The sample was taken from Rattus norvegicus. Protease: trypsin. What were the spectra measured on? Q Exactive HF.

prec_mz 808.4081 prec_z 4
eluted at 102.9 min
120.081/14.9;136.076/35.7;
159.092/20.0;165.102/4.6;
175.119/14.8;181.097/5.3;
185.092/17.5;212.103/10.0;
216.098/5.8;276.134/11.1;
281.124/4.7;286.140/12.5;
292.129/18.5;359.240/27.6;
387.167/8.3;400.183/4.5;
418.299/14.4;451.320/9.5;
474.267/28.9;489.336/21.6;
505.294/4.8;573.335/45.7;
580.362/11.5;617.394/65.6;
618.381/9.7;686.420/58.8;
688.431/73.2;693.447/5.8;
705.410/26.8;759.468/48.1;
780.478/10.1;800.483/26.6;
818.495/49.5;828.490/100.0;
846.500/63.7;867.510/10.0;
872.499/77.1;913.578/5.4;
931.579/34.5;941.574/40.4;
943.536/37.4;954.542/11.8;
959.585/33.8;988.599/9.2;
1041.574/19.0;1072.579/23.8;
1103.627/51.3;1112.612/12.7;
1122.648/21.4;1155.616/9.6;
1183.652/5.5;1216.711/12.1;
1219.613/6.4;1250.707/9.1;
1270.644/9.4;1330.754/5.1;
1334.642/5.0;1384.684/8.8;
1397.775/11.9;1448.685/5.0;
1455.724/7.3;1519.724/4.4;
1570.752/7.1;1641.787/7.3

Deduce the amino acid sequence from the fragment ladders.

The precursor's neutral mass is 3229.603 Da, given m/z 808.4081 and charge 4+.

The y series goes from the C-terminus, and its starting value is water plus a proton (19.018):
y1 175.119: +156.101 = R
y3 359.240: +184.121 = maybe A + L/I; order not shown
y4 474.267: +115.027 = D
y5 573.335: +99.068 = V
y6 686.420: +113.085 = L/I
y7 872.499: +186.079 = W
y8 943.536: +71.037 = A
y9 1072.579: +129.043 = E
y10 1219.613: +147.034 = M(+15.99)
y11 1334.642: +115.029 = D
y12 1448.685: +114.043 = N
y13 1519.724: +71.039 = A
Between the last y ion and the whole peptide (MH+): 1710.89 = a gap (residues unknown)

Reading from the N-terminal end, the b series starts at a proton (1.007):
b1 418.299: +417.292 = L/I with the terminal +304.21
b2 489.336: +71.037 = A
b3 617.394: +128.058 = Q
b4 688.431: +71.037 = A
b5 759.468: +71.037 = A
b6 846.500: +87.032 = S
b7 959.585: +113.085 = L/I
b8 1122.648: +163.063 = Y
b9 1250.707: +128.059 = Q
b10 1397.775: +147.068 = F

Between the cleavages of b 1397.775 and y 1519.724, by the precursor mass: 314.12 = maybe Q + W; order not shown

Partial sequence: [+304.2071]-LAQAASLYQF(314.12 Da)ANDM[+15.9949]EAWLVD(184.121 Da)R. Mass does not tell L from I, so L stands for either.

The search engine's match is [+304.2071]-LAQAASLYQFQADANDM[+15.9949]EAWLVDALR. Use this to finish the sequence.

Gap 314.12 -> QAD (314.123)
Gap 184.121 -> AL (184.121)
Whole peptide: calculated 3229.604 Da, measured 3229.603.

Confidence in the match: 99%
Identified fragments: Imm-F = 120.081 | Imm-Y = 136.076 | Imm-W = 159.092 | y1 = 175.119 | int(QF) = 276.134 | int(VDA) = 286.140 | int(YQ) = 292.129 | y3 = 359.240 | int(EAW) = 387.167 | b1 = 418.299 | y4 = 474.267 | b2 = 489.336 | y5 = 573.335 | b3 = 617.394 | y6 = 686.420 | b4 = 688.431 | b5 = 759.468 | b6-H2O = 828.490 | b6 = 846.500 | y7 = 872.499 | b7-H2O = 941.574 | y8 = 943.536 | b7 = 959.585 | y9 = 1072.579 | b8 = 1122.648 | y10-CH4SO = 1155.616 | y10 = 1219.613 | b9 = 1250.707 | y11-CH4SO = 1270.644 | y11 = 1334.642 | y12-CH4SO = 1384.684 | b10 = 1397.775 | y12 = 1448.685 | y13-CH4SO = 1455.724 | y13 = 1519.724 | y14-CH4SO = 1570.752 | y15-CH4SO = 1641.787